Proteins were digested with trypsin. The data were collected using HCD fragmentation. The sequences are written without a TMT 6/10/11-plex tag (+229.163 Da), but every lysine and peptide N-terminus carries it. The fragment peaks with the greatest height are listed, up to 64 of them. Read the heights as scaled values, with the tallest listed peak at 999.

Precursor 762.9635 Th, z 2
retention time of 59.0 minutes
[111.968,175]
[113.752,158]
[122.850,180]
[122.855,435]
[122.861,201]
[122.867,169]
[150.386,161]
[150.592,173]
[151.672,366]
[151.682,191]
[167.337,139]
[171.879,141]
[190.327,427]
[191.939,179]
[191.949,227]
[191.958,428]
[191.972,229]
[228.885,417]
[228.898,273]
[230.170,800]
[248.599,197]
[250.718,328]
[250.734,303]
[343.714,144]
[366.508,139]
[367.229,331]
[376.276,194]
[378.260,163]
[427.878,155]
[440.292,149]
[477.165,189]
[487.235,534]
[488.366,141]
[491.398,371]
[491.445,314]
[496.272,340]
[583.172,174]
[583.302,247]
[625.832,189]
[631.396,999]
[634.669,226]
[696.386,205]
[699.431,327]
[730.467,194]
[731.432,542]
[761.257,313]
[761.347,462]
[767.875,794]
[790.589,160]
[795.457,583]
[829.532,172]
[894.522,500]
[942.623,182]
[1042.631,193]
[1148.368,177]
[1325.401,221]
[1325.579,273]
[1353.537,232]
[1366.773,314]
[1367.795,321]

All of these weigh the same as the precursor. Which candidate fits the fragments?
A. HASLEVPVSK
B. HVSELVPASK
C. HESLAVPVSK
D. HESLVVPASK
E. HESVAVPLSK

Option: D; peptide: HESLVVPASK.

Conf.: secure
Annotated peaks:
m/z 631.396: y4+
m/z 230.170: intact tag
m/z 795.457: b5+
m/z 894.522: b6+
m/z 496.272: b2+
m/z 367.229: b1+
m/z 583.302: b3+
m/z 696.386: b4+
m/z 730.467: y5+
m/z 376.276: y1+
m/z 942.623: y7+
m/z 829.532: y6+